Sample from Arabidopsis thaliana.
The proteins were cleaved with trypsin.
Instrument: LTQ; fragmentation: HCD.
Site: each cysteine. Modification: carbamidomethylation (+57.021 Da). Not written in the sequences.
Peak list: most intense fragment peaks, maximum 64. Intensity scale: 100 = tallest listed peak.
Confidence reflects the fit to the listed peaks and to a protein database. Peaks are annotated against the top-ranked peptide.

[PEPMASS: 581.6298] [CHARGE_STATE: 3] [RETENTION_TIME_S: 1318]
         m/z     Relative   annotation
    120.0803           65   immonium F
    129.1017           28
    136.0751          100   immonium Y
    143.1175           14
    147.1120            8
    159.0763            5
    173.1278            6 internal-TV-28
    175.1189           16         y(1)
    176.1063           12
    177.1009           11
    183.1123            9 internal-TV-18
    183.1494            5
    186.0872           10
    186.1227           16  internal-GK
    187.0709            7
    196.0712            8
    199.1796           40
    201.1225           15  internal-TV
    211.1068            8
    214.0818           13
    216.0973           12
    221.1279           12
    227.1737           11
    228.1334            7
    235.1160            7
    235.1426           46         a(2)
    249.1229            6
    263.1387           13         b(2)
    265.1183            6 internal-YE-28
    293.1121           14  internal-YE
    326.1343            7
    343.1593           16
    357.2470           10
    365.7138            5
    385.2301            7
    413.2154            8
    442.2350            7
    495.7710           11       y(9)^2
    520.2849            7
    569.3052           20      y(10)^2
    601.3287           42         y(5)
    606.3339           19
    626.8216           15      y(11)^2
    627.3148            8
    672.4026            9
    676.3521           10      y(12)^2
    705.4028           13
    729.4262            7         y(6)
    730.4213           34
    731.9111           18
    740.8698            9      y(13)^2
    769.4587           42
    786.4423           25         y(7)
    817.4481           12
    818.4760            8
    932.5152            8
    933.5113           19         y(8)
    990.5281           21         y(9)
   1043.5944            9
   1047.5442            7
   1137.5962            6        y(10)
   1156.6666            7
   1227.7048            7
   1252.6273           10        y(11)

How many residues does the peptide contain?
Its length is 15 residues.

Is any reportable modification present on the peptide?
No reportable modification.

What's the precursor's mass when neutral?
1741.868 Da, obtained as 3 × (m/z − 1.00728).

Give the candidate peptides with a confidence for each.
VYEVDFGFGKPETVR (prob. 99%)